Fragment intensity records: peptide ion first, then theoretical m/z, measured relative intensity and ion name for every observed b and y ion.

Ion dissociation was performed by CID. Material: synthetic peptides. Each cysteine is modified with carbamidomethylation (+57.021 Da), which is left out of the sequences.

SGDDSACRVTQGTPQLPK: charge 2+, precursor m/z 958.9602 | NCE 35
mz 357.250 intens 92 = y3+
mz 375.115 intens 11 = b4+
mz 462.147 intens 7 = b5+
mz 485.272 intens 9 = y9++
mz 485.308 intens 9 = y4+
mz 525.219 intens 2 = b10++
mz 533.184 intens 7 = b6+
mz 582.361 intens 477 = y5+
mz 589.249 intens 12 = b11++
mz 617.759 intens 16 = b12++
mz 668.283 intens 42 = b13++
mz 683.409 intens 48 = y6+
mz 692.872 intens 32 = y12++
mz 693.214 intens 32 = b7+
mz 716.810 intens 37 = b14++
mz 728.390 intens 23 = y13++
mz 740.430 intens 158 = y7+
mz 771.906 intens 999 = y14++
mz 780.839 intens 44 = b15++
mz 829.420 intens 745 = y15++
mz 837.381 intens 148 = b16++
mz 849.316 intens 103 = b8+
mz 868.489 intens 68 = y8+
mz 885.907 intens 26 = b17++
mz 886.933 intens 58 = y16++
mz 915.444 intens 36 = y17++
mz 948.384 intens 113 = b9+
mz 969.536 intens 66 = y9+
mz 1049.432 intens 122 = b10+
mz 1068.605 intens 57 = y10+
mz 1177.490 intens 257 = b11+
mz 1224.706 intens 27 = y11+
mz 1234.512 intens 79 = b12+
mz 1335.559 intens 825 = b13+
mz 1384.737 intens 14 = y12+
mz 1432.612 intens 8 = b14+
mz 1455.774 intens 4 = y13+
mz 1542.806 intens 23 = y14+
mz 1560.671 intens 190 = b15+
mz 1657.833 intens 34 = y15+
mz 1673.755 intens 628 = b16+
mz 1770.807 intens 2 = b17+
mz 1772.860 intens 2 = y16+

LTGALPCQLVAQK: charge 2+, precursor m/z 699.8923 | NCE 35
mz 215.139 intens 5 = b2+
mz 272.160 intens 11 = b3+
mz 275.171 intens 5 = y2+
mz 343.198 intens 104 = b4+
mz 346.208 intens 58 = y3+
mz 445.277 intens 36 = y4+
mz 456.282 intens 196 = b5+
mz 472.255 intens 95 = y8++
mz 528.797 intens 44 = y9++
mz 553.334 intens 7 = b6+
mz 558.361 intens 9 = y5+
mz 564.316 intens 3 = y10++
mz 592.826 intens 68 = y11++
mz 643.350 intens 25 = y12++
mz 686.420 intens 15 = y6+
mz 713.365 intens 6 = b7+
mz 841.424 intens 7 = b8+
mz 846.450 intens 17 = y7+
mz 943.503 intens 999 = y8+
mz 954.508 intens 22 = b9+
mz 1053.576 intens 73 = b10+
mz 1056.587 intens 116 = y9+
mz 1124.613 intens 16 = b11+
mz 1127.624 intens 9 = y10+
mz 1184.646 intens 33 = y11+
mz 1252.672 intens 21 = b12+
mz 1285.693 intens 1 = y12+

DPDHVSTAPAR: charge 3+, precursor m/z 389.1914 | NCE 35
mz 172.108 intens 243 = y3++
mz 175.119 intens 18 = y1+
mz 207.627 intens 59 = y4++
mz 213.087 intens 19 = b2+
mz 233.090 intens 3 = b4++
mz 246.156 intens 61 = y2+
mz 258.150 intens 43 = y5++
mz 282.624 intens 37 = b5++
mz 301.666 intens 33 = y6++
mz 326.140 intens 195 = b6++
mz 328.114 intens 8 = b3+
mz 343.209 intens 999 = y3+
mz 351.201 intens 136 = y7++
mz 376.664 intens 70 = b7++
mz 412.183 intens 820 = b8++
mz 414.246 intens 144 = y4+
mz 419.730 intens 13 = y8++
mz 460.709 intens 9 = b9++
mz 465.173 intens 38 = b4+
mz 477.244 intens 156 = y9++
mz 496.228 intens 4 = b10++
mz 515.294 intens 137 = y5+
mz 525.770 intens 20 = y10++
mz 564.241 intens 57 = b5+
mz 602.326 intens 40 = y6+
mz 651.273 intens 50 = b6+
mz 701.394 intens 2 = y7+
mz 752.321 intens 53 = b7+
mz 823.358 intens 67 = b8+

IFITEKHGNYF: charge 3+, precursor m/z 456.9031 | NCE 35
mz 166.086 intens 67 = y1+
mz 261.160 intens 182 = b2+
mz 329.150 intens 20 = y2+
mz 366.718 intens 6 = b6++
mz 374.244 intens 31 = b3+
mz 383.188 intens 49 = y6++
mz 435.248 intens 17 = b7++
mz 443.193 intens 18 = y3+
mz 447.709 intens 89 = y7++
mz 463.758 intens 5 = b8++
mz 475.292 intens 4 = b4+
mz 498.233 intens 83 = y8++
mz 500.214 intens 3 = y4+
mz 520.780 intens 14 = b9++
mz 554.775 intens 999 = y9++
mz 602.311 intens 139 = b10++
mz 604.334 intens 6 = b5+
mz 628.309 intens 496 = y10++
mz 637.273 intens 11 = y5+
mz 765.368 intens 11 = y6+
mz 869.488 intens 1 = b7+
mz 894.410 intens 8 = y7+
mz 926.509 intens 2 = b8+
mz 995.458 intens 5 = y8+

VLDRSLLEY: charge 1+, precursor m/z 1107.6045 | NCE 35
mz 311.124 intens 1 = y2+
mz 328.187 intens 1 = b3+
mz 424.208 intens 5 = y3+
mz 484.288 intens 21 = b4+
mz 537.292 intens 6 = y4+
mz 571.320 intens 18 = b5+
mz 624.324 intens 8 = y5+
mz 684.404 intens 28 = b6+
mz 780.425 intens 306 = y6+
mz 797.488 intens 999 = b7+
mz 895.452 intens 16 = y7+
mz 926.531 intens 964 = b8+
mz 1008.536 intens 4 = y8+

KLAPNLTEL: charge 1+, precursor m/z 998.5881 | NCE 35
mz 313.223 intens 16 = b3+
mz 362.192 intens 7 = y3+
mz 410.276 intens 8 = b4+
mz 475.276 intens 29 = y4+
mz 524.319 intens 39 = b5+
mz 589.319 intens 11 = y5+
mz 637.403 intens 238 = b6+
mz 686.372 intens 999 = y6+
mz 738.451 intens 282 = b7+
mz 757.409 intens 399 = y7+
mz 867.493 intens 548 = b8+
mz 870.493 intens 57 = y8+

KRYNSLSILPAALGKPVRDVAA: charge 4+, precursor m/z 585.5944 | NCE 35
mz 188.108 intens 1 = b4+++
mz 217.119 intens 1 = b5+++
mz 254.813 intens 1 = b6+++
mz 260.160 intens 1 = y3+
mz 266.148 intens 2 = y5++
mz 281.658 intens 5 = b4++
mz 285.203 intens 9 = b2+
mz 304.847 intens 1 = y9+++
mz 321.519 intens 2 = b8+++
mz 325.174 intens 20 = b5++
mz 359.213 intens 48 = b9+++
mz 364.208 intens 82 = y7++
mz 366.221 intens 3 = y11+++
mz 375.187 intens 2 = y4+
mz 381.716 intens 97 = b6++
mz 389.900 intens 3 = y12+++
mz 415.243 intens 8 = b11+++
mz 422.251 intens 100 = y13+++
mz 425.233 intens 41 = b7++
mz 428.256 intens 10 = y8++
mz 438.922 intens 3 = b12+++
mz 448.267 intens 5 = b3+
mz 456.767 intens 14 = y9++
mz 459.945 intens 46 = y14+++
mz 476.617 intens 5 = b13+++
mz 481.775 intens 110 = b8++
mz 497.640 intens 10 = y15+++
mz 513.309 intens 19 = y10++
mz 526.651 intens 9 = y16+++
mz 531.289 intens 18 = y5+
mz 538.317 intens 177 = b9++
mz 538.323 intens 177 = b15+++
mz 548.827 intens 40 = y11++
mz 562.310 intens 34 = b4+
mz 564.345 intens 106 = y17+++
mz 570.674 intens 9 = b16+++
mz 593.356 intens 2 = y18+++
mz 622.362 intens 16 = b11++
mz 630.357 intens 11 = y6+
mz 631.370 intens 14 = y19+++
mz 632.872 intens 999 = y13++
mz 649.342 intens 32 = b5+
mz 655.730 intens 2 = b18+++
mz 657.880 intens 36 = b12++
mz 689.414 intens 302 = y14++
mz 694.072 intens 12 = b19+++
mz 727.410 intens 221 = y7+
mz 737.758 intens 22 = y21+++
mz 742.933 intens 27 = b14++
mz 745.956 intens 128 = y15++
mz 750.774 intens 30 = b21+++
mz 762.426 intens 46 = b6+
mz 789.472 intens 666 = y16++
mz 806.980 intens 10 = b15++
mz 846.014 intens 27 = y17++
mz 849.458 intens 18 = b7+
mz 855.505 intens 14 = y8+
mz 855.507 intens 14 = b16++
mz 889.530 intens 5 = y18++
mz 905.041 intens 2 = b17++
mz 912.526 intens 40 = y9+
mz 946.552 intens 9 = y19++
mz 962.542 intens 32 = b8+
mz 983.091 intens 1 = b18++
mz 1025.610 intens 10 = y10+
mz 1040.605 intens 3 = b19++
mz 1075.626 intens 21 = b9+
mz 1096.647 intens 4 = y11+
mz 1125.658 intens 1 = b21++
mz 1167.684 intens 1 = y12+
mz 1243.716 intens 1 = b11+
mz 1264.737 intens 5 = y13+
mz 1314.753 intens 1 = b12+

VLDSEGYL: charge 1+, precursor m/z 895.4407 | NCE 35
mz 295.165 intens 6 = y2+
mz 328.187 intens 35 = b3+
mz 352.187 intens 19 = y3+
mz 415.219 intens 22 = b4+
mz 481.229 intens 67 = y4+
mz 544.261 intens 168 = b5+
mz 568.261 intens 86 = y5+
mz 601.283 intens 171 = b6+
mz 683.288 intens 94 = y6+
mz 764.346 intens 999 = b7+
mz 796.372 intens 13 = y7+

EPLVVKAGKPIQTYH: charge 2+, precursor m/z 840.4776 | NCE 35
mz 319.140 intens 70 = y2+
mz 340.187 intens 30 = b3+
mz 369.231 intens 61 = b7++
mz 397.742 intens 30 = b8++
mz 420.188 intens 85 = y3+
mz 439.255 intens 105 = b4+
mz 472.253 intens 75 = y8++
mz 510.316 intens 50 = b10++
mz 538.324 intens 170 = b5+
mz 548.246 intens 54 = y4+
mz 566.858 intens 5 = b11++
mz 571.819 intens 39 = y10++
mz 621.354 intens 168 = y11++
mz 661.330 intens 52 = y5+
mz 666.419 intens 87 = b6+
mz 670.888 intens 182 = y12++
mz 681.411 intens 19 = b13++
mz 727.430 intens 198 = y13++
mz 737.456 intens 197 = b7+
mz 758.383 intens 754 = y6+
mz 762.943 intens 614 = b14++
mz 775.956 intens 999 = y14++
mz 794.477 intens 226 = b8+
mz 886.478 intens 158 = y7+
mz 922.572 intens 213 = b9+
mz 943.500 intens 554 = y8+
mz 1014.537 intens 575 = y9+
mz 1019.625 intens 15 = b10+
mz 1132.709 intens 86 = b11+
mz 1142.632 intens 516 = y10+
mz 1241.700 intens 340 = y11+
mz 1260.767 intens 99 = b12+
mz 1340.769 intens 50 = y12+
mz 1361.815 intens 80 = b13+
mz 1453.853 intens 17 = y13+
mz 1524.878 intens 153 = b14+